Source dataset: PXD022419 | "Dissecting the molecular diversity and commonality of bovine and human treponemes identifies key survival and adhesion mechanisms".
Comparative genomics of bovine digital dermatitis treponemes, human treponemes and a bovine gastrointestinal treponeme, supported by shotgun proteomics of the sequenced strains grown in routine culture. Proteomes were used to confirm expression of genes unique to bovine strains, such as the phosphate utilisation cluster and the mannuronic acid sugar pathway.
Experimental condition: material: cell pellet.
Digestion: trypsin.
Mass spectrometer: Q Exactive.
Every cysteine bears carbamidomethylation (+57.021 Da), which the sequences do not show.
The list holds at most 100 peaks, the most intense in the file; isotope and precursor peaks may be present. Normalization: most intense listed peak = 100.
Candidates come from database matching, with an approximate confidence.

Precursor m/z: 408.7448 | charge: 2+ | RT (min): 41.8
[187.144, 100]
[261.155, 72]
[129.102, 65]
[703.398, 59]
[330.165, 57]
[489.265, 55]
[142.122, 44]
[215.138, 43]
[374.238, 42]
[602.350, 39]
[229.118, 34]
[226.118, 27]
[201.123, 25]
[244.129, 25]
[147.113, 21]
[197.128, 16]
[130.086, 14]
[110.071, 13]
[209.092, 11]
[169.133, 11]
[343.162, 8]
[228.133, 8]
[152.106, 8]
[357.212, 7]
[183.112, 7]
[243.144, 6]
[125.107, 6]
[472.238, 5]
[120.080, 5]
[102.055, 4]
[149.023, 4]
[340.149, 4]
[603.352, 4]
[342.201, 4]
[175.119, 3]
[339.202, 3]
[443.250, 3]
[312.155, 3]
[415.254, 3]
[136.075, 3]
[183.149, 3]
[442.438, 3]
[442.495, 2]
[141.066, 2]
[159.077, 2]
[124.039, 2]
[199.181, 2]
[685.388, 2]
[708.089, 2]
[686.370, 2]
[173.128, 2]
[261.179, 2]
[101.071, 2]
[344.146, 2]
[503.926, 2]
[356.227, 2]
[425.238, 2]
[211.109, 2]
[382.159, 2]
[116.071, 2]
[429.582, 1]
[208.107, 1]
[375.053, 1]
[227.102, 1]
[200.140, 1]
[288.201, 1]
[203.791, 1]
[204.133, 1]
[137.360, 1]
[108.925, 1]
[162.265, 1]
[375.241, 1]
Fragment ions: 147.113 is y1 +K | 261.155 is y2 +N | 374.238 is y3 +L | 489.265 is y4 +D | 602.350 is y5 +I | 703.398 is y6 +T | 215.138 is b2 +IT | 443.250 is b4 +ID | 129.102 is y1-H2O | 130.086 is y1-NH3 | 243.144 is y2-H2O | 244.129 is y2-NH3 | 356.227 is y3-H2O | 357.212 is y3-NH3 | 472.238 is y4-NH3 | 685.388 is y6-H2O | 686.370 is y6-NH3 | 197.128 is b2-H2O | 425.238 is b4-H2O | 187.144 is a2 | 415.254 is a4 | 200.140 is internal LN-CO | 201.123 is internal ID-CO | 228.133 is internal LN | 229.118 is internal ID | 312.155 is internal TID-H2O | 330.165 is internal TID | 342.201 is internal IDL | 343.162 is internal DLN | 375.241 is y3 isotope | 603.352 is y5 isotope
Candidate: ITIDLNK
Posterior probability: 0.99
Mods: none
Monoisotopic mass: 815.4753 Da
Matched intensity: 79%
Cleavages seen: 6 of 6
Observed mass: 815.475 Da
Stretches of unproven order: none